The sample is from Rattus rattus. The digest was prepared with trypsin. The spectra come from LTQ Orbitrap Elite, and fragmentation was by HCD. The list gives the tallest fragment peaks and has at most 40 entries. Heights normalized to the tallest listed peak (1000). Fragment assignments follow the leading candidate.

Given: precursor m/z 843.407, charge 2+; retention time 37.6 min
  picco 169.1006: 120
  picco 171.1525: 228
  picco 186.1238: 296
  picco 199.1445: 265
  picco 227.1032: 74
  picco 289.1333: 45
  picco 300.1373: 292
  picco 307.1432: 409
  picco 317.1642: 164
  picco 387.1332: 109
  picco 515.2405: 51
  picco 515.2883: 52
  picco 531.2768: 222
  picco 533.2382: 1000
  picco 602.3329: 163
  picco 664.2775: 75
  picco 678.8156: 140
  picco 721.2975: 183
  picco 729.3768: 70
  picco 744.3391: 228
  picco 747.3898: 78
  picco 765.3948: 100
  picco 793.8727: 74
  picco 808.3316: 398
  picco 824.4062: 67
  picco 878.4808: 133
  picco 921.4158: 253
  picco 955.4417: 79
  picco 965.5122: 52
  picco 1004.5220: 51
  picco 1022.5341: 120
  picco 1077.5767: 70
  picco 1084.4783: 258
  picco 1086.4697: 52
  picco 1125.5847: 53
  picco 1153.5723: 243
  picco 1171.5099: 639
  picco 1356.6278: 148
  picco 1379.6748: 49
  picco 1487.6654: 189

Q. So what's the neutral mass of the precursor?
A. 1684.799 Da, where the mass equals 2 times (m/z − 1.00728).

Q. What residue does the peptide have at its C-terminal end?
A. Lysine (K).

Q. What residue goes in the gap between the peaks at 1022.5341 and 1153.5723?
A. The gap is 131.0382, which matches methionine (M), residue mass 131.0405.

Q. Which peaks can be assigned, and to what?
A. 199.1445 = b2, 227.1032 = internal PE, 289.1333 = y2-H2O, 307.1432 = y2, 317.1642 = internal MK(cam), 387.1332 = internal PEC(cam), 533.2382 = y4, 602.3329 = b5, 664.2775 = y5, 678.8156 = y11^2, 721.2975 = y6, 744.3391 = y12^2, 747.3898 = b6-H2O, 765.3948 = b6, 793.8727 = y13^2, 808.3316 = y7, 878.4808 = b7, 921.4158 = y8, 965.5122 = b8, 1004.5220 = b9-H2O, 1022.5341 = b9, 1084.4783 = y9, 1125.5847 = a10, 1153.5723 = b10, 1171.5099 = y10, 1356.6278 = y11, 1379.6748 = b12, 1487.6654 = y12

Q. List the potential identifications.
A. VVMK(cam)SYLSGMPEC(cam)K
Confidence: 90%
Other contenders: none found